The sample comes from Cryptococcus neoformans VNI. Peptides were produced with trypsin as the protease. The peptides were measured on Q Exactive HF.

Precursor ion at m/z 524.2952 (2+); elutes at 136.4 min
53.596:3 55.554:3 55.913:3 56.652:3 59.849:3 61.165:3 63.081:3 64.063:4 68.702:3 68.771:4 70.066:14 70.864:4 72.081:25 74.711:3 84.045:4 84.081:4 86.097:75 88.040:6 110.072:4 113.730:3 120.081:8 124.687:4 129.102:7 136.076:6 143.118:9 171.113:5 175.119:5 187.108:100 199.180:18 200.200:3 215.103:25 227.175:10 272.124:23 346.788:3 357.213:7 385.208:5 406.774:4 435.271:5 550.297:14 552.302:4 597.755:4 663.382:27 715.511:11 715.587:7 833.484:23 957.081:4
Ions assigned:
| m/z | ion |
|---|---|
| 175.119 | y(1) |
| 435.271 | y(3) |
| 550.297 | y(4) |
| 663.382 | y(5) |
| 833.484 | y(7) |
| 215.103 | b(2) |
| 272.124 | b(3) |
| 385.208 | b(4) |
| 88.040 | a(1) |
| 187.108 | a(2) |
| 357.213 | a(4) |
| 143.118 | internal GL-CO |
| 171.113 | internal GL |
| 199.180 | internal LL-CO |
| 227.175 | internal LL |
| 72.081 | Imm-V |
| 86.097 | Imm-L/I |
| 120.081 | Imm-F |
Leading candidate: DVGLLDFLR, very strong
Precursor error: -0.2 ppm; Explained intensity: 76%; Bond coverage: 6 of 8; Species: Cryptococcus neoformans; Order not shown by the fragments: D1-V2, F7-L8